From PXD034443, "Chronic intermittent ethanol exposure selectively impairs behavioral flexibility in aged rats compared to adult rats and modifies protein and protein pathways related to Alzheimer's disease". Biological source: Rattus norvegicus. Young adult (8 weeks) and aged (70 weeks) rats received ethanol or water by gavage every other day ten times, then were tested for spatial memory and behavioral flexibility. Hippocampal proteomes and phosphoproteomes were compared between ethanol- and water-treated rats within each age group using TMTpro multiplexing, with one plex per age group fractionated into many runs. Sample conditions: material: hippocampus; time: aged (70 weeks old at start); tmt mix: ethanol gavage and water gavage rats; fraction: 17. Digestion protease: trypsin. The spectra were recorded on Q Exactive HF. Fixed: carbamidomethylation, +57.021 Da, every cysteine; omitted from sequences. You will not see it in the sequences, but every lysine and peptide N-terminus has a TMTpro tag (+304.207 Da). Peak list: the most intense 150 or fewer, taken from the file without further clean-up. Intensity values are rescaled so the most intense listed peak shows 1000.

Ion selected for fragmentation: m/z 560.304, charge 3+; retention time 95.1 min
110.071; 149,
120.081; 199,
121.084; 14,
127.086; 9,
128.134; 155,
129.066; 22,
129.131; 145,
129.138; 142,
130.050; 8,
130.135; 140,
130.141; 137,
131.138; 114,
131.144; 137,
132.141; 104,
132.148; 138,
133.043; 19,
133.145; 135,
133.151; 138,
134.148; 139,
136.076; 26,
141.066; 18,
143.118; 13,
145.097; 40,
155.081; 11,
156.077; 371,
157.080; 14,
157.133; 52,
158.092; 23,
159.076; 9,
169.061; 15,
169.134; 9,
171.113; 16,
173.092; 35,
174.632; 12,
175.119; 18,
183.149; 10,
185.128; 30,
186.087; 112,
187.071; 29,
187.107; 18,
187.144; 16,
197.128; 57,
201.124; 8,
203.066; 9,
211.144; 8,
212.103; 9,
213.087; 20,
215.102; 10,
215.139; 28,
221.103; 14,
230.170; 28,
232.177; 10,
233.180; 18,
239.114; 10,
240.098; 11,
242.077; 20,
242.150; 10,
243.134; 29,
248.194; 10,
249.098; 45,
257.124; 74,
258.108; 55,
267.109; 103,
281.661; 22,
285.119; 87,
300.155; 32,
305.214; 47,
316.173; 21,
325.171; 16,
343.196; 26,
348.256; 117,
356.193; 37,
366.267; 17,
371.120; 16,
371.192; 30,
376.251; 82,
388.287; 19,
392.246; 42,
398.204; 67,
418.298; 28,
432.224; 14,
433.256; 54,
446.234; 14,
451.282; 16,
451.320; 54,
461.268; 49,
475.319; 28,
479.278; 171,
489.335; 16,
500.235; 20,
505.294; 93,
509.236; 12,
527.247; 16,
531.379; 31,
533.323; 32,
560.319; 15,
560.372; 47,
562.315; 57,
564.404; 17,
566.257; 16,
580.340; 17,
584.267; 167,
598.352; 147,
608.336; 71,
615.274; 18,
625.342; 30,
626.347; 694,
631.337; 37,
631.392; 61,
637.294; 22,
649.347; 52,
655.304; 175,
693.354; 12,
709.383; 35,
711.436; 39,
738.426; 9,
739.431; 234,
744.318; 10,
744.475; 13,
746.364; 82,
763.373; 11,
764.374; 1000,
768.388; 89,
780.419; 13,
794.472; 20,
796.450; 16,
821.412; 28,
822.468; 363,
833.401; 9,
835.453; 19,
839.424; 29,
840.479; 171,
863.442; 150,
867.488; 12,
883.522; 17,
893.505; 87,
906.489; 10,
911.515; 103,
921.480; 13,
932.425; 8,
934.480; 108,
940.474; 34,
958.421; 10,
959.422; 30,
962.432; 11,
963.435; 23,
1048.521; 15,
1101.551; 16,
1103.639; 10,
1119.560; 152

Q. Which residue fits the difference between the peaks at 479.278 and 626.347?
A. The distance between the peaks is 147.069, which fits the residue mass of phenylalanine (F), 147.068.

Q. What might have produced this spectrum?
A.
1. SSFITALAGELEH: 99%

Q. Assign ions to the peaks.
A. [(156.08, "y1"), (285.12, "y2"), (398.20, "y3"), (527.25, "y4"), (584.27, "y5"), (655.30, "y6"), (768.39, "y7"), (839.42, "y8"), (940.47, "y9"), (392.25, "b1"), (479.28, "b2"), (626.35, "b3"), (739.43, "b4"), (840.48, "b5"), (911.52, "b6"), (267.11, "y2-H2O"), (509.24, "y4-H2O"), (566.26, "y5-H2O"), (637.29, "y6-H2O"), (821.41, "y8-H2O"), (461.27, "b2-H2O"), (608.34, "b3-H2O"), (822.47, "b5-H2O"), (893.51, "b6-H2O"), (451.28, "a2"), (598.35, "a3"), (711.44, "a4"), (883.52, "a6"), (129.07, "internal-AG"), (145.10, "internal-TA-CO"), (155.08, "internal-TA-H2O"), (157.13, "internal-AL-CO"), (159.08, "internal-GE-CO"), (169.06, "internal-GE-H2O"), (173.09, "internal-TA"), (185.13, "internal-AL"), (187.07, "internal-GE"), (187.14, "internal-IT-CO"), (197.13, "internal-IT-H2O"), (215.14, "internal-IT"), (240.10, "internal-AGE-H2O"), (242.15, "internal-LAG"), (243.13, "internal-EL"), (258.11, "internal-AGE"), (300.16, "internal-GEL"), (371.19, "internal-LAGE"), (110.07, "immonium H"), (120.08, "immonium F"), (305.21, "intact tag"), (128.13, "reporter"), (129.13, "reporter"), (129.14, "reporter"), (130.14, "reporter"), (130.14, "reporter"), (131.14, "reporter"), (131.14, "reporter"), (132.14, "reporter"), (132.15, "reporter"), (133.15, "reporter"), (133.15, "reporter"), (134.15, "reporter"), (121.08, "immonium F isotope"), (157.08, "y1 isotope")]

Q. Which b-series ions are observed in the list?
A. b1, b2, b3, b4, b5 and b6.

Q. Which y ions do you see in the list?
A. y1, y2, y3, y4, y5, y6, y7, y8 and y9.

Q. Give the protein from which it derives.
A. Mitochondrial chaperone BCS1 (Bcs1l, A6JVV4), residues 237 to 249.

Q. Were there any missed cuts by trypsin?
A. It has none.